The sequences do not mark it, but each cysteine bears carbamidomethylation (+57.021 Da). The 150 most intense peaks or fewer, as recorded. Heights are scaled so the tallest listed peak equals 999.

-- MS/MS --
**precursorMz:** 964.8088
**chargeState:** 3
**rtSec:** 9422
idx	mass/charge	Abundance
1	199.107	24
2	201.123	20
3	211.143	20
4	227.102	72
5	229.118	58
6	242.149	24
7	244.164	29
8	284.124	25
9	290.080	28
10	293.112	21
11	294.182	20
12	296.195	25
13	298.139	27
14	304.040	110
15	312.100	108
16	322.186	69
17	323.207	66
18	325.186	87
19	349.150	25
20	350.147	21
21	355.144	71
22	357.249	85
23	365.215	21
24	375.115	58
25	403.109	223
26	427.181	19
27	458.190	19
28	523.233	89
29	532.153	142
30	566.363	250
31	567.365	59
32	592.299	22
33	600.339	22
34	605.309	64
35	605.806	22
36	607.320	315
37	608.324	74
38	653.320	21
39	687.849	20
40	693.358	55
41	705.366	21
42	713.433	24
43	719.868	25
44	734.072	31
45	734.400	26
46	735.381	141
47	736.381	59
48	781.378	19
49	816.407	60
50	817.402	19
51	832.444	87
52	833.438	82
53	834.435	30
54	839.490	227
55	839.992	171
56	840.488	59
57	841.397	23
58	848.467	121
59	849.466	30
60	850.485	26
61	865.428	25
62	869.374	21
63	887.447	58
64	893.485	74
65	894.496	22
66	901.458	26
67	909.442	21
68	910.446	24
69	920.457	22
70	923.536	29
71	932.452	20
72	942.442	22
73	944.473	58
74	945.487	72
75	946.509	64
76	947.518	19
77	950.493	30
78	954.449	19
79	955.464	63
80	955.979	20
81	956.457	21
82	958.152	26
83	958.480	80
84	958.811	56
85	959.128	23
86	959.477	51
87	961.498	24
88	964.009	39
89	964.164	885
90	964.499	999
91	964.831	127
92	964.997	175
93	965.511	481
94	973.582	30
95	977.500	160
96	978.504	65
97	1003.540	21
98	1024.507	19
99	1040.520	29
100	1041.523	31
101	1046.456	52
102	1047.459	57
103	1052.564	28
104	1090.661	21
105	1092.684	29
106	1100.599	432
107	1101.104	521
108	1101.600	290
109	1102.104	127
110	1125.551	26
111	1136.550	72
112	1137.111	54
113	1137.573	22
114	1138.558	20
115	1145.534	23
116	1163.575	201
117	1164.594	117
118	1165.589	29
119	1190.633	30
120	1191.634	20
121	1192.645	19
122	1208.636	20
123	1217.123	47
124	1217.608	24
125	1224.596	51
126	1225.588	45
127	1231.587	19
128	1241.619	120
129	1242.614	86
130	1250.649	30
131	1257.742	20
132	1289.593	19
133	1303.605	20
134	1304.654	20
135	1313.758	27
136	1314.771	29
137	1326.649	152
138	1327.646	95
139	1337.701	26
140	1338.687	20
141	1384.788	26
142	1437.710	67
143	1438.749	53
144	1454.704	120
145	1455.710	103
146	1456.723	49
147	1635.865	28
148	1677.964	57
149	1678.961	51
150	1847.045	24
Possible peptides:
#1 KASYSGVSLFSN[Deamidated]PVQYWEIQPSTFR: moderate
#2 KASYSGVSLFSNPVQ[Deamidated]YWEIQPSTFR: very weak
Protein match: Decorin (DCN, P07585) | Taxon: Homo sapiens | Precursor neutral mass: 2891.405 Da
Annotated peaks for the leading candidate:
ion	m/z
y5	607.320
y9	1163.575
y8	977.500
y10	1326.649
y6	735.381
y7	848.467
y11	1454.704
y11 isotope	1455.710
y10 isotope	1327.646
int PVQ	325.186
b17 2+	958.480
y5 isotope	608.324
b9	893.485
y2	322.186
y11-NH3	1437.710
y8 isotope	978.504
y6 isotope	736.381
b7	693.358
b14	1438.749
b12-H2O	1224.596
y11 2nd isotope	1456.723
y7 isotope	849.466
b16 2+	865.428
b14 2+	719.868
p-NH3 3+	959.128
b9 isotope	894.496

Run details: Biological source: Homo sapiens. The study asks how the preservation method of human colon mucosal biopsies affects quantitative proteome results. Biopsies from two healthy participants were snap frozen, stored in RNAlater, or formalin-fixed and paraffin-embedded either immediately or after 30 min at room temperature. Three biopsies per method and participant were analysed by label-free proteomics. Sample details: material: colon mucosal biopsy (sigmoid colon); clinical group: healthy; treatment: RNAlater; time: 0 min before stabilization; method: label-free nanoLC-MS/MS, Q Exactive Plus, positive HCD. Proteolysis was carried out with trypsin. The spectra were recorded with HCD fragmentation.